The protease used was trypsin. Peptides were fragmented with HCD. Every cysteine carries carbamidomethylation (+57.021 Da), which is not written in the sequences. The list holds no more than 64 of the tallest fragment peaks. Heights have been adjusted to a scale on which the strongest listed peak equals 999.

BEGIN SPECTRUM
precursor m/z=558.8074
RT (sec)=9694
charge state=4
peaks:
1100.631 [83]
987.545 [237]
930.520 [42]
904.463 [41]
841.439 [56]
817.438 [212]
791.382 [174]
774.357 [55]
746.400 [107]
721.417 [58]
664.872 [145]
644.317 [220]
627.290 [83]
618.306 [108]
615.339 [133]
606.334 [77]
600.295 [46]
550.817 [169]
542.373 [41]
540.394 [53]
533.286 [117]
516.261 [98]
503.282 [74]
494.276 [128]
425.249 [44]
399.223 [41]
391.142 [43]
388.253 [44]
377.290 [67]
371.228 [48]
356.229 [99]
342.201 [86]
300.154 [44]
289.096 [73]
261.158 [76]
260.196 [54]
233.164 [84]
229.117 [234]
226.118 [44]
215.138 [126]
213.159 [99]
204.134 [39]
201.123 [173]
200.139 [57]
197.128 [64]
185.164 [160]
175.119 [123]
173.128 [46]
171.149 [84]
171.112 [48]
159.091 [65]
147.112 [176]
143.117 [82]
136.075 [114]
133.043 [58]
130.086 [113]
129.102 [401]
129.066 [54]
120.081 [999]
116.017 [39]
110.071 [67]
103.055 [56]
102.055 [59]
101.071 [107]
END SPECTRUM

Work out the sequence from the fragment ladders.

The precursor ion at m/z 558.8074 carries charge 4+, so its neutral mass is 2231.200 Da.

The y series is read from the C-terminus and starts from water plus a proton (19.018):
y1 147.112: +128.094 = K
y2 260.196: +113.084 = L/I
y3 388.253: +128.057 = Q
y4 503.282: +115.029 = D
y5 618.306: +115.024 = D
y6 746.400: +128.094 = K
y7 817.438: +71.038 = A
y8 930.520: +113.082 = L/I
y9 987.545: +57.025 = G
y10 1100.631: +113.086 = L/I
Spacing between the final y ion and MH+: 1131.58 = an unresolved gap

b series, read from the N-terminus, starting from a proton (1.007):
b 356.229: +355.222 = an unresolved gap
b 516.261: +160.032 = C(+57.02)
b 644.317: +128.056 = Q
b 791.382: +147.065 = F
b 904.463: +113.081 = L/I

Across the two ladders, b 904.463 to the complement of y 1100.631: 228.12 = a gap that could be D + L/I, or E + V

Putting the steps together: <gap 355.222>CQFL<gap 228.12>LGLAKDDQLK. This is not a full sequence. Each L may be isoleucine.

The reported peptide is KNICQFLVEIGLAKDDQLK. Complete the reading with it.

355.222 Da is KNI, whose residues add up to 355.222.
228.12 Da is VE, whose residues add up to 228.111.
The whole peptide comes to 2231.198 Da, against 2231.200 measured.

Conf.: 0.99
Fragment ions: 101.071 [Q immonium], 102.055 [E immonium], 120.081 [F immonium], 129.102 [y1-H2O], 130.086 [y1-NH3], 133.043 [C(cam) immonium], 143.117 [internal IG-CO], 147.112 [y1], 171.112 [internal IG], 185.164 [internal LV-CO], 200.139 [internal AK], 201.123 [internal VE-CO], 213.159 [internal LV], 226.118 [b2-NH3], 229.117 [internal VE], 233.164 [internal FL-CO], 260.196 [y2], 261.158 [internal FL], 289.096 [internal CQ], 300.154 [internal EIG], 342.201 [internal LVE], 356.229 [b3], 371.228 [y3-NH3], 388.253 [y3], 399.223 [internal VEIG], 494.276 [y9^2], 503.282 [y4], 516.261 [b4], 550.817 [y10^2], 600.295 [y5-H2O], 606.334 [y11-H2O^2], 615.339 [y11^2], 618.306 [y5], 627.290 [b5-NH3], 644.317 [b5], 664.872 [y12^2], 721.417 [y13^2], 746.400 [y6], 774.357 [b6-NH3], 791.382 [b6], 817.438 [y7], 904.463 [b7], 930.520 [y8], 987.545 [y9], 1100.631 [y10]